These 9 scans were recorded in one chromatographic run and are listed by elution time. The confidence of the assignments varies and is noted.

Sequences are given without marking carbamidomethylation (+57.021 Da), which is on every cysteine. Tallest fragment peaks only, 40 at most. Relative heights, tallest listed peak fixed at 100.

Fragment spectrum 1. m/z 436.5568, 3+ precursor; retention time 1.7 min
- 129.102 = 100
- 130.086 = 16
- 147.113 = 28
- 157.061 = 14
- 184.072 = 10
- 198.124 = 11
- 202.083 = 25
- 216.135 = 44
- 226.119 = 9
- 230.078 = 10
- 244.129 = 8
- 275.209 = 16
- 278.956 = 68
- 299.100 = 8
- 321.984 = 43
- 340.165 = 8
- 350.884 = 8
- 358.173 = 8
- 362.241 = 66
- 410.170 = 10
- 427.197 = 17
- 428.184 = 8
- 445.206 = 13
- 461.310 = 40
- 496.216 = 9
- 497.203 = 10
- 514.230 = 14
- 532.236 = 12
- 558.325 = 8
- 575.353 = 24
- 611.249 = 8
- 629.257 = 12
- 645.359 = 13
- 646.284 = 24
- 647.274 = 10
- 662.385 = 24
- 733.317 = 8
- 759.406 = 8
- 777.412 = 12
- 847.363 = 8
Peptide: KN(+0.98)NSSNSNVSKK
Chance of being right: 80%
Other candidates: KNN(+0.98)SSNSNVSKK, probability 15%
Annotation (best match): 147.113 = y_1; 275.209 = y_2; 362.241 = y_3; 461.310 = y_4; 575.353 = y_5; 662.385 = y_6; 244.129 = b_2; 358.173 = b_3; 445.206 = b_4; 532.236 = b_5; 646.284 = b_6; 733.317 = b_7; 847.363 = b_8; 129.102 = y_1-H2O; 130.086 = y_1-NH3; 558.325 = y_5-NH3; 645.359 = y_6-NH3; 759.406 = y_7-NH3; 226.119 = b_2-H2O; 340.165 = b_3-H2O; 427.197 = b_4-H2O; 428.184 = b_4-NH3; 514.230 = b_5-H2O; 629.257 = b_6-NH3; 216.135 = a_2; 184.072 = internal NS-H2O; 202.083 = internal NS; 230.078 = internal N(+0.98)N

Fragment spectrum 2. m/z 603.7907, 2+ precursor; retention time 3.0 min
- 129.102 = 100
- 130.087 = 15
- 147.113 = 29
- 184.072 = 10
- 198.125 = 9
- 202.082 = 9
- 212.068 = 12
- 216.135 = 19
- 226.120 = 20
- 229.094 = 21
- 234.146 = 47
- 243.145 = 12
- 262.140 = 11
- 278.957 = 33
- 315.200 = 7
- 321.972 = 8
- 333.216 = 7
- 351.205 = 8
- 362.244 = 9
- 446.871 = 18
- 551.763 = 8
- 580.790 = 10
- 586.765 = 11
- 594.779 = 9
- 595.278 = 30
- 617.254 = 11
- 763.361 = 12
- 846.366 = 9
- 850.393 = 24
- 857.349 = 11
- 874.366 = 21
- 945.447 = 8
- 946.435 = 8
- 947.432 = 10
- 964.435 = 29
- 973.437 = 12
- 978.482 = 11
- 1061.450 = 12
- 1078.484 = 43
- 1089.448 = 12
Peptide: KNNSSNS(+27.99)NVSK
Chance of being right: 40%
Other candidates: KNNSS(+27.99)NSNVSK, probability 40%
Annotation (best match): 147.113 = y_1; 234.146 = y_2; 333.216 = y_3; 763.361 = y_7; 850.393 = y_8; 964.435 = y_9; 1078.484 = y_10; 243.145 = b_2; 874.366 = b_8; 973.437 = b_9; 129.102 = y_1-H2O; 130.087 = y_1-NH3; 216.135 = y_2-H2O; 315.200 = y_3-H2O; 946.435 = y_9-H2O; 1061.450 = y_10-NH3; 226.120 = b_2-NH3; 857.349 = b_8-NH3; 945.447 = a_9; 594.779 = prec-H2O++; 595.278 = prec-NH3++; 184.072 = internal NS-H2O; 202.082 = internal NS; 229.094 = internal NN; 947.432 = y_9-H2O isotope

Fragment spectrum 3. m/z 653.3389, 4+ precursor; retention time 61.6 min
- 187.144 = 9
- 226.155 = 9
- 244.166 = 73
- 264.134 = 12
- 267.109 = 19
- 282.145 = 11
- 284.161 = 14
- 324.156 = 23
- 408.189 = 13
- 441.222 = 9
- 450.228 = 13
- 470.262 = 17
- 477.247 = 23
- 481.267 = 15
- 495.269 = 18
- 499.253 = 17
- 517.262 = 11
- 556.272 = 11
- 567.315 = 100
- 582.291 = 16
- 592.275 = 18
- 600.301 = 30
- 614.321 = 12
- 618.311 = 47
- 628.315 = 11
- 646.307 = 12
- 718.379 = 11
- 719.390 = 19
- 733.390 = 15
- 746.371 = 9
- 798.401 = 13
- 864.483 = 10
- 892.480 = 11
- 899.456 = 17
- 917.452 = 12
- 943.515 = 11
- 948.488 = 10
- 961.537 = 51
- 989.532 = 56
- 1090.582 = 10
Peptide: unidentified

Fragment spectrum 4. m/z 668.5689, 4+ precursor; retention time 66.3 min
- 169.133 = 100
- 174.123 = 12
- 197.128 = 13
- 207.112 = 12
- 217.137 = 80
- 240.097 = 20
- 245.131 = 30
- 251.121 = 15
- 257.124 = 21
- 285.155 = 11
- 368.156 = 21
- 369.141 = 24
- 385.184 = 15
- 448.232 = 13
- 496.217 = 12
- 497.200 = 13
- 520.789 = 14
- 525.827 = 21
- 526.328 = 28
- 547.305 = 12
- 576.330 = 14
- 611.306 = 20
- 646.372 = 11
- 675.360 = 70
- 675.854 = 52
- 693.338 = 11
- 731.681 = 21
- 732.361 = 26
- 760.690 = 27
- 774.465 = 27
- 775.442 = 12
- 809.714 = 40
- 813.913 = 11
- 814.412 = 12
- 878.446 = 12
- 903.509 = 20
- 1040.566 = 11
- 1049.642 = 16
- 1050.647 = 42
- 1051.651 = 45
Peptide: LMFSNCYKYN(+0.98)PPDHEVVAMARK
Chance of being right: 65%
Other candidates: LMFSN(+0.98)CYKYNPPDHEVVAMARK, probability 15%
Annotation (best match): 576.330 = y_5; 774.465 = y_7; 903.509 = y_8; 1040.566 = y_9; 520.789 = y_9++; 675.360 = y_12++; 878.446 = y_15++; 731.681 = y_18+++; 760.690 = y_19+++; 809.714 = y_20+++; 245.131 = b_2; 217.137 = a_2

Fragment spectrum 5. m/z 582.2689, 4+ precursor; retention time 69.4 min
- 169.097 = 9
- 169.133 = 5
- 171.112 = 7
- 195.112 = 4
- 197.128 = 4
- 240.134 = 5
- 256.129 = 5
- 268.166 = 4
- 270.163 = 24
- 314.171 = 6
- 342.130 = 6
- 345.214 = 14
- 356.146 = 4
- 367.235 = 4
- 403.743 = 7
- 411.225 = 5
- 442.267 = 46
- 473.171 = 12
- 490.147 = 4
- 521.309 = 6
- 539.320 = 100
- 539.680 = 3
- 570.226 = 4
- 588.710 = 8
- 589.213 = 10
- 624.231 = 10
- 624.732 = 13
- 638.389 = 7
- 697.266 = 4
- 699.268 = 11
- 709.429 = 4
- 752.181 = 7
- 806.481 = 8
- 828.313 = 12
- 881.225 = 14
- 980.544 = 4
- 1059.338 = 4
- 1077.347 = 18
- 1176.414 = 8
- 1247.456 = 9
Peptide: MPDEPEEPVVAVSSPAVPPPTK and an iron(III) ion in place of three protons (+52.911 Da), position not fixed by the fragments
Chance of being right: 90%
Other candidates: none in contention
Annotation: 345.214 = y_3; 442.267 = y_4; 539.320 = y_5; 270.163 = y_5++; 638.389 = y_6; 709.429 = y_7; 806.481 = y_8; 403.743 = y_8++; 980.544 = y_10; 473.171 = b_4; 570.226 = b_5; 699.268 = b_6; 881.225 = b_7; 1077.347 = b_9; 1176.414 = b_10; 1247.456 = b_11; 521.309 = y_5-H2O; 1059.338 = b_9-H2O; 169.097 = internal PA; 169.133 = internal PV-CO; 171.112 = internal VA; 195.112 = internal PP; 197.128 = internal PV; 256.129 = internal SPA; 268.166 = internal PAV; 342.130 = internal PDE; 356.146 = internal EPE; 367.235 = internal PVVA

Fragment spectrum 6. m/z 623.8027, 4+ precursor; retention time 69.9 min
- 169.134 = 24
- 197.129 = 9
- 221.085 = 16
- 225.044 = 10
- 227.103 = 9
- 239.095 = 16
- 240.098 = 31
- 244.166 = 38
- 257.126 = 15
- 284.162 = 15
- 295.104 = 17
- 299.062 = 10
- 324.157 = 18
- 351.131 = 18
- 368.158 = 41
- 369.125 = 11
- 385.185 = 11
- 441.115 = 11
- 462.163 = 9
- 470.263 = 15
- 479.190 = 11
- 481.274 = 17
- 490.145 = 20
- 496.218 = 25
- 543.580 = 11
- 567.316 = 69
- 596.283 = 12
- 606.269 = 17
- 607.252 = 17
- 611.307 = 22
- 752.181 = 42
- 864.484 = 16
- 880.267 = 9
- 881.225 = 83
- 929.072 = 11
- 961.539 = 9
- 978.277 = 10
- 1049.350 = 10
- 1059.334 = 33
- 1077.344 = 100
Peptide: ADTTTPTTIDPIHEPPSLPPEPK with a calcium ion in place of two protons (+37.947 Da); the site is not settled
Chance of being right: 40%
Other candidates: none in contention
Annotation: 244.166 = y_2; 470.263 = y_4; 567.316 = y_5; 284.162 = y_5++; 864.484 = y_8; 961.539 = y_9; 481.274 = y_9++; 324.157 = internal EPP

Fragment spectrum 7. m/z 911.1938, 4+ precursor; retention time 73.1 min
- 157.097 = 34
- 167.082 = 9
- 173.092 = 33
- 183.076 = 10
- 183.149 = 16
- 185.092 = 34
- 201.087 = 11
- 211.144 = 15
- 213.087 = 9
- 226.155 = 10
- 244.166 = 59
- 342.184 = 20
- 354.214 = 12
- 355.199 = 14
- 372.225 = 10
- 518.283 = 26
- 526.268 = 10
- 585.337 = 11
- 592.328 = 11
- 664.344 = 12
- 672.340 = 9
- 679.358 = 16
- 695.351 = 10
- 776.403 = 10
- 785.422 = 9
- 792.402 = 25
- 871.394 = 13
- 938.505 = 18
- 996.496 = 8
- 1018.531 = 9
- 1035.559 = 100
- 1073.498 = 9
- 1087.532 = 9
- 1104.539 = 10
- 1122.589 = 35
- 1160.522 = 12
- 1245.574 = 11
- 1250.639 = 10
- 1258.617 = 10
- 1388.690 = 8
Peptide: EAPSPLM(+15.99)IHSPQMSQFQS(+27.99)LTHQSPPQQNVQPK
Chance of being right: 10%
Other candidates: EAPSPLMIHSPQM(+15.99)SQFQS(+27.99)LTHQSPPQQNVQPK, probability 10%; EAPSPLMIHSPQM(+15.99)SQFQSLT(+27.99)HQSPPQQNVQPK, probability 5%
Annotation (best match): 244.166 = y_2; 372.225 = y_3; 585.337 = y_5; 938.505 = y_8; 1035.559 = y_9; 518.283 = y_9++; 1122.589 = y_10; 1250.639 = y_11; 996.496 = y_17++; 201.087 = b_2; 226.155 = y_2-H2O; 354.214 = y_3-H2O; 355.199 = y_3-NH3; 1018.531 = y_9-NH3; 183.076 = b_2-H2O; 173.092 = a_2; 157.097 = internal PS-CO; 167.082 = internal PS-H2O; 183.149 = internal PL-CO; 185.092 = internal PS; 211.144 = internal PL; 664.344 = internal PPQQNV; 695.351 = internal PLM(+15.99)IHS

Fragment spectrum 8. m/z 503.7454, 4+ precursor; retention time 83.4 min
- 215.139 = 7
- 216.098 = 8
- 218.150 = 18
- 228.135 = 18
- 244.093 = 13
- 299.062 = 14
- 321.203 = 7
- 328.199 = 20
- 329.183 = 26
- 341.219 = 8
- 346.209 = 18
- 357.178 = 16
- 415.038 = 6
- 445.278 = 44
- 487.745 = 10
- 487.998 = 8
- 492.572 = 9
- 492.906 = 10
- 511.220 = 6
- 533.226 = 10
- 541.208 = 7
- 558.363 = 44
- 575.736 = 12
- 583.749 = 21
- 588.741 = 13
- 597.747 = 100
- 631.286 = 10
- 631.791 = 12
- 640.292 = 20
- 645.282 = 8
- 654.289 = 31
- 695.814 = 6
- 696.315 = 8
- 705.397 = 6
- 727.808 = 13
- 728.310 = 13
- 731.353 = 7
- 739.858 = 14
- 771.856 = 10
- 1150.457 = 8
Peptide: INELPTEETEIM(+15.99)IVQAK with a calcium ion in place of two protons (+37.947 Da); the site is not settled
Chance of being right: 90%
Other candidates: none in contention
Annotation: 218.150 = y_2; 346.209 = y_3; 445.278 = y_4; 558.363 = y_5; 705.397 = y_6; 771.856 = y_13++; 228.135 = b_2; 357.178 = b_3; 328.199 = y_3-H2O; 739.858 = y_13-CH4SO++; 329.183 = a_3; 487.745 = prec-CH4SO++++; 341.219 = internal IVQ; 487.998 = prec-CH4SO++++ isotope

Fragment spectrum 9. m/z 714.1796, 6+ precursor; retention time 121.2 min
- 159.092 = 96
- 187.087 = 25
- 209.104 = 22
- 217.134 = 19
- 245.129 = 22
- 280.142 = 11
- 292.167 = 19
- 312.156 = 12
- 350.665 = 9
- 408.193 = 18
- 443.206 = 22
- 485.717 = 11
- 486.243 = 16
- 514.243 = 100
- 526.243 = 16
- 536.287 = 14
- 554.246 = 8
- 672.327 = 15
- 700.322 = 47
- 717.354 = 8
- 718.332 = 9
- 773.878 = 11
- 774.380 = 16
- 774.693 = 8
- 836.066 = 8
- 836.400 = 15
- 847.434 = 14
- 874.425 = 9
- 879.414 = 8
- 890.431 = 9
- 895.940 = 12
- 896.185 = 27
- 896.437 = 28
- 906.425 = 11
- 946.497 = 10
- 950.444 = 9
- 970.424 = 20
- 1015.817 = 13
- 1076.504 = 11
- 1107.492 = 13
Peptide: HAAYAWPFYKPVDVEALGLHDYCDIIKHPM(+15.99)DM(+31.99)STIK
Chance of being right: 35%
Other candidates: none in contention
Annotation: 970.424 = y_8; 485.717 = y_8++; 950.444 = y_15++; 774.693 = y_19+++; 836.066 = y_21+++; 209.104 = b_2; 280.142 = b_3; 443.206 = b_4; 514.243 = b_5; 700.322 = b_6; 350.665 = b_6++; 773.878 = b_13++; 906.425 = y_8-CH4SO; 879.414 = b_15-NH3++; 672.327 = a_6; 217.134 = internal PF-CO; 245.129 = internal PF; 292.167 = internal YK; 312.156 = internal PVD; 408.193 = internal PFY; 536.287 = internal PFYK; 159.092 = immonium W; 774.380 = b_13++ isotope; 836.400 = y_21+++ isotope

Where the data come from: Biological source: Homo sapiens. The study asks how PRMT2/4-mediated arginine methylation regulates BRD4 in transcription and DNA repair. Myc-BRD4 expressed in HEK293T cells was immunoprecipitated, gel-separated and digested to map arginine methylation sites by LC-MS/MS. Experimental condition: strain: HEK293T; material: Myc-BRD4 immunoprecipitate gel band; genotype: overexpression of Myc-BRD4. For digestion, trypsin was used. Spectra from Orbitrap Fusion Lumos, fragmentation method HCD.